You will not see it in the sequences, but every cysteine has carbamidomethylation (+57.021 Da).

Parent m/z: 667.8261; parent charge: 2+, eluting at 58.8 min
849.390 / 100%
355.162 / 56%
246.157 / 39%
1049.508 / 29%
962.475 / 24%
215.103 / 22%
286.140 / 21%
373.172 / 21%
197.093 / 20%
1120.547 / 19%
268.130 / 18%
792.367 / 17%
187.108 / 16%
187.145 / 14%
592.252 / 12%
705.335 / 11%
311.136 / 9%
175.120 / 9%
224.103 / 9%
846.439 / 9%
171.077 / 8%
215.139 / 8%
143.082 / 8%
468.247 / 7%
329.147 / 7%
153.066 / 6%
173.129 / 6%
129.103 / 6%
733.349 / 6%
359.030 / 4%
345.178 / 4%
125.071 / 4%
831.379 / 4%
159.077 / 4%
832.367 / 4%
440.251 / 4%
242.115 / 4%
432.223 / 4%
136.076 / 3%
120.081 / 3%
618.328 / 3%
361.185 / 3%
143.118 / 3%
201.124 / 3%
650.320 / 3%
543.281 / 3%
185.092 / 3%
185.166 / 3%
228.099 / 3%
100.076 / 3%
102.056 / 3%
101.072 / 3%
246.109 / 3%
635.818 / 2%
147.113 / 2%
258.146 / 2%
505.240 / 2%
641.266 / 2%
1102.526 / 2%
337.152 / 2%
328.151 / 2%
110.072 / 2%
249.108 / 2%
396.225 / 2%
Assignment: [+26.0157]-TSASIGSLCADAR
Probability: 85%
Close rivals: other, probability 15%
Theoretical neutral mass: 1333.6296 Da; Precursor error: +6.0 ppm; Explained intensity: 76%; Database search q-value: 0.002; Observed mass: 1333.638 Da
Explained peaks:
y(8) 849.390
b(4)-H2O 355.162
y(2) 246.157
y(10) 1049.508
y(9) 962.475
b(2) 215.103
b(3) 286.140
b(4) 373.172
b(2)-H2O 197.093
y(11) 1120.547
b(3)-H2O 268.130
y(7) 792.367
a(2) 187.108
y(5) 592.252
y(6) 705.335
y(1) 175.120
b(5)-H2O 468.247
SI-CO internal 173.129
a(4) 345.178
y(8)-H2O 831.379
SA internal 159.077
y(8)-NH3 832.367
y(4) 432.223
y(3) 361.185
SI internal 201.124
b(6) 543.281
SAS-H2O internal 228.099
a(1) 100.076
SAS internal 246.109
a(3) 258.146
y(11)-H2O 1102.526

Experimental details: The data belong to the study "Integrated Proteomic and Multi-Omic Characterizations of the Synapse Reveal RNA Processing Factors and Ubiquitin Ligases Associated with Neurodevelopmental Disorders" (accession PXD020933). The study's record names Homo sapiens and Mus musculus. Recorded for this sample: material: cortex; genotype: wild type; treatment: immunoprecipitation with anti-CUL3; time: adult; extract: immunoprecipitate. The protease used was trypsin. Fragmentation was carried out by HCD, with Q Exactive as the instrument.